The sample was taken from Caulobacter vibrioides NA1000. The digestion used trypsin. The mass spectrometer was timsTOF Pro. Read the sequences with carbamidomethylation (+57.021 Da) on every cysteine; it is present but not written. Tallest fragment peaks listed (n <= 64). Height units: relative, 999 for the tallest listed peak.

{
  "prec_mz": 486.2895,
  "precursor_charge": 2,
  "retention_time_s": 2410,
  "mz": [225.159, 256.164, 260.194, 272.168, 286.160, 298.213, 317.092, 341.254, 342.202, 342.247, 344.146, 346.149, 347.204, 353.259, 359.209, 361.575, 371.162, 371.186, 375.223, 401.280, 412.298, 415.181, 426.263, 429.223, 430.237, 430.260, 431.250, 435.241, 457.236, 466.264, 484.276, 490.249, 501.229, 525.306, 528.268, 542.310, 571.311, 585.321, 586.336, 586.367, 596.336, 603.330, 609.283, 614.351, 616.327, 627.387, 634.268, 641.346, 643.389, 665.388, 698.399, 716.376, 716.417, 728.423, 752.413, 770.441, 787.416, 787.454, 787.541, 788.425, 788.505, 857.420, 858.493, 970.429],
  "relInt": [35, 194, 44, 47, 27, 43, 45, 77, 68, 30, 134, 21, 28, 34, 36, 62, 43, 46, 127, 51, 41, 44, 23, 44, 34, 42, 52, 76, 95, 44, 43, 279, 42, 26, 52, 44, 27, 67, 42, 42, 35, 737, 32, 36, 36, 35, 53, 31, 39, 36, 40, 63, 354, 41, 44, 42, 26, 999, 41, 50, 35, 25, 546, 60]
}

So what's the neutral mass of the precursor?
By the relation M = (m/z − 1.00728) × 2, M is 970.564 Da.

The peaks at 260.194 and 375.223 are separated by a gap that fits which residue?
The interval measures 115.029 and matches aspartate (D), residue mass 115.027.

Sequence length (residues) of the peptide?
It contains 9 residues.

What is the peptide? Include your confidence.
* LAAILDDLK [almost certain]

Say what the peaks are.
256.164 = b3, 260.194 = y2, 298.213 = internal AIL, 342.202 = internal ILD, 344.146 = internal LDD, 375.223 = y3, 490.249 = y4, 585.321 = y5-18, 603.330 = y5, 698.399 = y6-18, 716.417 = y6, 787.454 = y7, 858.493 = y8

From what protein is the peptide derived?
Molybdopterin-guanine dinucleotide biosynthesis protein A (CCNA_02098, A0A0H3C9I1), residues 56 to 64.

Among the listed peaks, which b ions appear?
b3.

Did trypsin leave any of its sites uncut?
No site was missed.